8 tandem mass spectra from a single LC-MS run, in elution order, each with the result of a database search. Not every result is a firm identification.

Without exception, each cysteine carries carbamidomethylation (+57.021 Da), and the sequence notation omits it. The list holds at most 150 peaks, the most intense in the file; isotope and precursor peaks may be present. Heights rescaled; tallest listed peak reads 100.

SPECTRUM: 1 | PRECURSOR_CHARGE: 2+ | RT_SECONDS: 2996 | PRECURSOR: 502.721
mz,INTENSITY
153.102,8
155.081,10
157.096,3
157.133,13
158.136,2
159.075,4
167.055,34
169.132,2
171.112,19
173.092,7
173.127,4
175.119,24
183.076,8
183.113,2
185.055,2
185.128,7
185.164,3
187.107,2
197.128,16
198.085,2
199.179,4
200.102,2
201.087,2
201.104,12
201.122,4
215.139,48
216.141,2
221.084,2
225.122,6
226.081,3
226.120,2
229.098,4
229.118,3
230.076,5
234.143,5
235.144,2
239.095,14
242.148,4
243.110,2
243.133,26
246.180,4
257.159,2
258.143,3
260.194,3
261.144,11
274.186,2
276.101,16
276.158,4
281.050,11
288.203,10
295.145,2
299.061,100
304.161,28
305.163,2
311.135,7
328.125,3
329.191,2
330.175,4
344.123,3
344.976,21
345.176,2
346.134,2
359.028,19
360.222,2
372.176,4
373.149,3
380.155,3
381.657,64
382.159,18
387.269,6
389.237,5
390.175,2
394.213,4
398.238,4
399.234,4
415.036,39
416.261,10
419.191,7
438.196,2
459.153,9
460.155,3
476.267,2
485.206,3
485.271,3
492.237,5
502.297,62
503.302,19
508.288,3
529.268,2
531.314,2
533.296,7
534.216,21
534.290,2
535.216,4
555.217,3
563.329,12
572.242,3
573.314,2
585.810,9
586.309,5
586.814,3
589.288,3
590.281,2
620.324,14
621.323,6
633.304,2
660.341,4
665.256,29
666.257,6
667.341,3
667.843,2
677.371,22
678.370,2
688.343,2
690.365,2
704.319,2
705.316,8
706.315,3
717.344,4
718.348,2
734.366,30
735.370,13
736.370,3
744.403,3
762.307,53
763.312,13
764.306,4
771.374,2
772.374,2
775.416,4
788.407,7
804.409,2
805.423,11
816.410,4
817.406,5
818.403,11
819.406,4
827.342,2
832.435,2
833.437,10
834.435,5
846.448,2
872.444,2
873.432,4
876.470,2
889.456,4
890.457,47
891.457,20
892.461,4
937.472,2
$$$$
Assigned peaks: 175.119 y1; 215.139 a2; 216.141 a2 iso1; 225.122 b2-H2O; 243.133 b2; 304.161 y2; 305.163 y2 iso1; 381.657 y6^2+; 382.159 y6^2+ iso1; 419.191 y3; 438.196 y7^2+; 459.153 int. PMDD; 460.155 int. PMDD iso1; 534.216 y4; 535.216 y4 iso1; 665.256 y5; 666.257 y5 iso1; 762.307 y6; 763.312 y6 iso1
Proposed peptides:
- ELPMDDER (99%)

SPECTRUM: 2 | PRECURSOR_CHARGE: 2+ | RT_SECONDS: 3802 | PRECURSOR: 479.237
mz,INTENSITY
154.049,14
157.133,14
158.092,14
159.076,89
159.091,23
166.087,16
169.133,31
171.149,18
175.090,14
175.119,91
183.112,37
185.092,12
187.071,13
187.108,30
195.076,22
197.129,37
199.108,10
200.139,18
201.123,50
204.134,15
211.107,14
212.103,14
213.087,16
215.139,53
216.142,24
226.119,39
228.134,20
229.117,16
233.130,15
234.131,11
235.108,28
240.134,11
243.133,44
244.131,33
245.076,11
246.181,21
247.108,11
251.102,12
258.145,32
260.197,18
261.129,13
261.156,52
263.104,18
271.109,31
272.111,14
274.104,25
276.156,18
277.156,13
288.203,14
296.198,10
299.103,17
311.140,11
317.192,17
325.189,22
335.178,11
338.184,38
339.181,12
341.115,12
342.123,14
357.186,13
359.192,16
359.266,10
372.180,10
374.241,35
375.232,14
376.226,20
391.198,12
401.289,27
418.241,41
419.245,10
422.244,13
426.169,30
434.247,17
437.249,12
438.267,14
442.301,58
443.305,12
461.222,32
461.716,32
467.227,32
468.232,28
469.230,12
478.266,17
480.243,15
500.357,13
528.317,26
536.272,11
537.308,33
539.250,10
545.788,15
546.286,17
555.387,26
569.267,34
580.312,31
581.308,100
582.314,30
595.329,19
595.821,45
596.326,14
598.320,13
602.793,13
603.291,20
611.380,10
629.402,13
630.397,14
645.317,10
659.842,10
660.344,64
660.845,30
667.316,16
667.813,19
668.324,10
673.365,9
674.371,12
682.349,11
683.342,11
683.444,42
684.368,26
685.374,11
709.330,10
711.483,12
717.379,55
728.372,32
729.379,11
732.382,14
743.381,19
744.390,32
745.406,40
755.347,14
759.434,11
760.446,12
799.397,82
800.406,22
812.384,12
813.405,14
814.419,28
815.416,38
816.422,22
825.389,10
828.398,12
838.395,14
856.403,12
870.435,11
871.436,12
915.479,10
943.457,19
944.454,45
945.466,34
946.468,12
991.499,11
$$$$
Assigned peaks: 159.076 b2; 244.131 y2-NH3; 261.156 y2; 274.104 b3; 374.241 y3; 391.198 y6-H2O^2+; 537.308 y4; 684.368 y5; 685.374 y5 iso1; 799.397 y6; 800.406 y6 iso1; 870.435 y7; 871.436 y7 iso1
Proposed peptides:
- SADFYLNK (65%)
- something unlisted (35%)

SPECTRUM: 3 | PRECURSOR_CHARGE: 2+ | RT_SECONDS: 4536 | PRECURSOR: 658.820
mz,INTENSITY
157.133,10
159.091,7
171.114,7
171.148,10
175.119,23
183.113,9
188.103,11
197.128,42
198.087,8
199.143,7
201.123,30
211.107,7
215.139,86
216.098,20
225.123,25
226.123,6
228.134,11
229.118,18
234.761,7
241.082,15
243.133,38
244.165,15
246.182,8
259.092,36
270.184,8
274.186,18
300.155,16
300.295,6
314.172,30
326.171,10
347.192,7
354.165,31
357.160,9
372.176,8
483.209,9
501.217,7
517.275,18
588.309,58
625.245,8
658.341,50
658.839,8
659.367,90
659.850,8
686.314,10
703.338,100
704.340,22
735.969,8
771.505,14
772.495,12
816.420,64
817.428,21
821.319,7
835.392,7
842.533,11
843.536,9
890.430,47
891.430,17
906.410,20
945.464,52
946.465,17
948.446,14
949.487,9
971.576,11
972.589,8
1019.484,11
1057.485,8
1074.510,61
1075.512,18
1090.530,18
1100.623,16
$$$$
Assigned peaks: 175.119 y1; 201.123 int. ID-CO; 215.139 a2; 225.123 b2-H2O; 229.118 int. ID; 241.082 int. EE-H2O; 243.133 b2; 259.092 int. EE; 274.186 y2; 300.155 int. IDA; 354.165 b3-H2O; 372.176 b3; 483.209 b4-H2O; 501.217 b4; 517.275 y4; 588.309 y5; 686.314 y6-NH3; 703.338 y6; 704.340 y6 iso1; 816.420 y7; 817.428 y7 iso1; 945.464 y8; 946.465 y8 iso1; 1057.485 y9-NH3; 1074.510 y9; 1075.512 y9 iso1
Proposed peptides:
- ELEEIDANEVR (99%)

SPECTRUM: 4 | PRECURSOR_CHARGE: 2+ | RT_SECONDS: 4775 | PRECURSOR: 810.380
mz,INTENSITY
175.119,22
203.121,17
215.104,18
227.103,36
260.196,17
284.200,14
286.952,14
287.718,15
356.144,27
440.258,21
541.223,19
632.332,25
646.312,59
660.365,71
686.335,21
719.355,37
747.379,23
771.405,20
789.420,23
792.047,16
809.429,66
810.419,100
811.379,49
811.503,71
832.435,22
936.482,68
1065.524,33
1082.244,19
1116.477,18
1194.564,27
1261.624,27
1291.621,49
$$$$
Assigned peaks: 215.104 b2; 227.103 int. PE; 260.196 y2; 356.144 int. PEE; 646.312 y11^2+; 660.365 y6; 771.405 y7-H2O; 789.420 y7; 936.482 y8; 1065.524 y9; 1194.564 y10; 1291.621 y11
Proposed peptides:
- VDNPEEFQ[Deamidated]SGQQLK (98%)

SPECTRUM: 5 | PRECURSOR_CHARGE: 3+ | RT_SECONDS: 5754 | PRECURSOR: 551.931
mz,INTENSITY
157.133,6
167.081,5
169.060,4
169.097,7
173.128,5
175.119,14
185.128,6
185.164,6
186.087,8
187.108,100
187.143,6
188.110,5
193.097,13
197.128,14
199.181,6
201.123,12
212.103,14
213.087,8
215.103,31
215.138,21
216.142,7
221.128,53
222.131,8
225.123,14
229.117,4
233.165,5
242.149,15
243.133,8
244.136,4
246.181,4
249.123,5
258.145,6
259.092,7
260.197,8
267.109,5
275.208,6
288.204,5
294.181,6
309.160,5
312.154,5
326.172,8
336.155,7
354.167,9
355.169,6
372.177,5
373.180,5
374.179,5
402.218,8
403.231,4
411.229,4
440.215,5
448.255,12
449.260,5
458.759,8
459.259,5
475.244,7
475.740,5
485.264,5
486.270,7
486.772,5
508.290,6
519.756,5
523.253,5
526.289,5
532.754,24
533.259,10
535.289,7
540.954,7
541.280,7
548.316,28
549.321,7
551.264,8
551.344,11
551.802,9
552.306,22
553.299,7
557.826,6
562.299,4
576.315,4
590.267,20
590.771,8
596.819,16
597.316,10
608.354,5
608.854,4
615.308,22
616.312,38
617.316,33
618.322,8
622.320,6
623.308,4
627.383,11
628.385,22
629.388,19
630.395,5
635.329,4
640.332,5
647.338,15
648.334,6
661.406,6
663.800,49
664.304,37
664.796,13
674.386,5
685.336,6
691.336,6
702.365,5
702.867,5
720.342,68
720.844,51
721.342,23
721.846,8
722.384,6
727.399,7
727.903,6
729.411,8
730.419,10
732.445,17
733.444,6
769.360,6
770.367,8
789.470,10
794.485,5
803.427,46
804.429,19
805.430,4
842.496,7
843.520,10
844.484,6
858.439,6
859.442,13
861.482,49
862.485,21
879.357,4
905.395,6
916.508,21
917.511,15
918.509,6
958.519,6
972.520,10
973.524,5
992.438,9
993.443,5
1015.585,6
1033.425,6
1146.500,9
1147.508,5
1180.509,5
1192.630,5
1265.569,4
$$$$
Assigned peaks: 187.108 a2; 188.110 a2 iso1; 215.103 b2; 294.181 y2; 448.255 y4; 449.260 y4 iso1; 475.244 y8^2+; 532.754 y9^2+; 533.259 y9^2+ iso1; 535.289 y5; 590.267 y10^2+; 590.771 y10^2+ iso1; 663.800 y11^2+; 664.304 y11^2+ iso1; 720.342 y12^2+; 720.844 y12^2+ iso1; 721.342 y12^2+ iso2; 721.846 y12^2+ iso3
Proposed peptides:
- DVIFDDREESPGFK (99%)

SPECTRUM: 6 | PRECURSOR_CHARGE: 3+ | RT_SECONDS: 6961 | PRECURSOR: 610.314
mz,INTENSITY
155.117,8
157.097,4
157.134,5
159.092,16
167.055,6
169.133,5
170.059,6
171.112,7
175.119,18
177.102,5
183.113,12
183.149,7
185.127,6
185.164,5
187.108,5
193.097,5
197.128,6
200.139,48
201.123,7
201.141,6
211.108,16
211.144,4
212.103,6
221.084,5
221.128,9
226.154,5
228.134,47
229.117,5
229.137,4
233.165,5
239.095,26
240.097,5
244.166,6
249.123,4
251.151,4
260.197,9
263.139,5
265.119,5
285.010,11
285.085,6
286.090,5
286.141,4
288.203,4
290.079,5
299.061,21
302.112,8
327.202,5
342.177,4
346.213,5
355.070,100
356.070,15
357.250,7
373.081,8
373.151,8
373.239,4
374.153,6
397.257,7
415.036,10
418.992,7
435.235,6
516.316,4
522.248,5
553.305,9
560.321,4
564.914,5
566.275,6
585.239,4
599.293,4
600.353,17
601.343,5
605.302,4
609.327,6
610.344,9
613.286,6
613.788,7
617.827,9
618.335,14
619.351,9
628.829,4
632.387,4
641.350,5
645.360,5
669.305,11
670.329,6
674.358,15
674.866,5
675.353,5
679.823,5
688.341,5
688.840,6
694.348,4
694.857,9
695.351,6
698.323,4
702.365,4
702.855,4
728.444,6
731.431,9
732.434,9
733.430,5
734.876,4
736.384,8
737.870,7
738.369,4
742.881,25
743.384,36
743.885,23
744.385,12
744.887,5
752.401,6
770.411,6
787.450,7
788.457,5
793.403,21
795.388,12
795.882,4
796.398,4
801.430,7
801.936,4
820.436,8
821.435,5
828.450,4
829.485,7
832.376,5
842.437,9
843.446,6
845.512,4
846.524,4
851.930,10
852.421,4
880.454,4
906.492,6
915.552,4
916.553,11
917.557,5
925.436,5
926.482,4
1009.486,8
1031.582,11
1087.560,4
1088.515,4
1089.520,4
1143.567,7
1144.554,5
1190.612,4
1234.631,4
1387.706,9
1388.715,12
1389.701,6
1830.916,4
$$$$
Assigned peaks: 200.139 a2; 201.141 a2 iso1; 211.108 b2-NH3; 228.134 b2; 229.137 b2 iso1; 260.197 y2; 342.177 b3; 397.257 y3; 560.321 y4; 674.358 y5; 694.348 y11^2+; 742.881 y12^2+; 743.384 y12^2+ iso1; 743.885 y12^2+ iso2; 744.385 y12^2+ iso3; 770.411 y6-NH3; 787.450 y6; 788.457 y6 iso1; 1387.706 y11; 1388.715 y11 iso1
Proposed peptides:
- NLNPPTCELLNYHLK picked at isotope +3 (50%)
- NLN[Deamidated]PPTCELLNYHLK picked at isotope +2 (35%)
- something unlisted (15%)

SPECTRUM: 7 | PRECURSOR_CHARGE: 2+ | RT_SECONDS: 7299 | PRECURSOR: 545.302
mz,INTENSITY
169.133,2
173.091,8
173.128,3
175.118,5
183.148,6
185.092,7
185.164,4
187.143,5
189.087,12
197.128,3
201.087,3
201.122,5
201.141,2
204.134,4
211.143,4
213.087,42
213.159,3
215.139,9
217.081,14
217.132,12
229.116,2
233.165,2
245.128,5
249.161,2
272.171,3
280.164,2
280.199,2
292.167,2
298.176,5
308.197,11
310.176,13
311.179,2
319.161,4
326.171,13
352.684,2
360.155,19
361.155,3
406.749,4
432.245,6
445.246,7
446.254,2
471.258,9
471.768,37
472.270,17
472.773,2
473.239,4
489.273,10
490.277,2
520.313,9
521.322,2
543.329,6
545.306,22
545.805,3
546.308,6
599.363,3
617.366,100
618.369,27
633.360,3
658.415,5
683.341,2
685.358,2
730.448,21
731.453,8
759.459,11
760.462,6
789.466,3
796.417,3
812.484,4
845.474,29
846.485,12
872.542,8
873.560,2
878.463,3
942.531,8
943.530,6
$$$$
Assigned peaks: 183.148 int. IP-CO; 185.092 int. PD-CO; 201.122 int. DI-CO; 211.143 int. IP; 213.087 int. PD; 217.132 a2; 229.116 int. DI; 245.128 b2; 292.167 y2-H2O; 308.197 int. IPP; 310.176 y2; 311.179 y2 iso1; 326.171 int. PDI; 360.155 b3; 361.155 b3 iso1; 445.246 a4; 446.254 a4 iso1; 471.258 int. PPIY; 471.768 y8^2+; 472.270 y8^2+ iso1; 472.773 y8^2+ iso2; 473.239 b4; 520.313 y4; 545.306 parent^2+; 545.805 parent^2+ iso1; 617.366 y5; 618.369 y5 iso1; 633.360 int. PDIPPI; 730.448 y6; 731.453 y6 iso1; 845.474 y7; 846.485 y7 iso1; 942.531 y8; 943.530 y8 iso1
Proposed peptides:
- FPDIPPIYK (99%)

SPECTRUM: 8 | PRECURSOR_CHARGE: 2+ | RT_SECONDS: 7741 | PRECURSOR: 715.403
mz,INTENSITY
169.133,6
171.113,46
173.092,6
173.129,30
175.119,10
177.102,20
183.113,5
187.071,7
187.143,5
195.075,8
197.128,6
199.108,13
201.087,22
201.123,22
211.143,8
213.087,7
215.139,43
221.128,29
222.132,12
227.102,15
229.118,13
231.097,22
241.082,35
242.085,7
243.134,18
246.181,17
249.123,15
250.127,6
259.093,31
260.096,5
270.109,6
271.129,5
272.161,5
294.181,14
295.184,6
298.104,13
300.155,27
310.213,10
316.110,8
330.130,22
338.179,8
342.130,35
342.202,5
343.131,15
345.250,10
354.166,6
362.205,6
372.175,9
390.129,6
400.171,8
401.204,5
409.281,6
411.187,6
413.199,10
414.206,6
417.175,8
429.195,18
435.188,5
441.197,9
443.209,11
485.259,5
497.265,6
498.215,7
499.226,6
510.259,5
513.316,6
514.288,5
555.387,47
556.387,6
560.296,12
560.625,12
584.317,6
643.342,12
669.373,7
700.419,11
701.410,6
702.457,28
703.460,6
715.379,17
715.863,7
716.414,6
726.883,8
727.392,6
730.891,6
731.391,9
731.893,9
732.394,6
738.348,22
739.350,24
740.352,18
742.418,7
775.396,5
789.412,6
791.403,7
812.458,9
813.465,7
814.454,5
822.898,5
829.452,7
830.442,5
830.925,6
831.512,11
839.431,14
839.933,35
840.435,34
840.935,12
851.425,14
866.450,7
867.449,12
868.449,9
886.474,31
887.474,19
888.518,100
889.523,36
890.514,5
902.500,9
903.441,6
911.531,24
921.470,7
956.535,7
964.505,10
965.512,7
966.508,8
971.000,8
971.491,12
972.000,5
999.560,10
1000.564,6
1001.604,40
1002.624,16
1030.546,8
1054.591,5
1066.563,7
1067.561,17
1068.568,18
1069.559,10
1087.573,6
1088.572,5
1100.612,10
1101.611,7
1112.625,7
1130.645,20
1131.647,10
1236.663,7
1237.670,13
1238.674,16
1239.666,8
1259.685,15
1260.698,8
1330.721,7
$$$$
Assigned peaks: 171.113 b2; 246.181 y2; 272.161 a3; 300.155 b3; 310.213 int. PLV; 330.130 int. AEE; 345.250 y3; 354.166 int. EEL-H2O; 372.175 int. EEL; 401.204 a4; 409.281 int. PLVV; 411.187 b4-H2O; 429.195 b4; 555.387 y5; 556.387 y5 iso1; 702.457 y6; 703.460 y6 iso1; 888.518 y8; 889.523 y8 iso1; 1001.604 y9; 1112.625 y10-H2O; 1130.645 y10; 1131.647 y10 iso1; 1259.685 y11; 1260.698 y11 iso1; 1330.721 y12
Proposed peptides:
- VAEELGEFPLVVK (99%)

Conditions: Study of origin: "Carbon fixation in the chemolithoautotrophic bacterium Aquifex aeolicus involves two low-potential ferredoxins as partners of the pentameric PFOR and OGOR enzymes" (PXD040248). The biological source of the sample is Aquifex aeolicus. Conditions of this sample: strain: VF5; material: cells; medium: SME mineral medium with thiosulfate under H2/CO2; time: late exponential phase; extract: total protein extract (5% SDS), S-Trap digestion. Digest: trypsin. Acquisition: HCD on Q Exactive.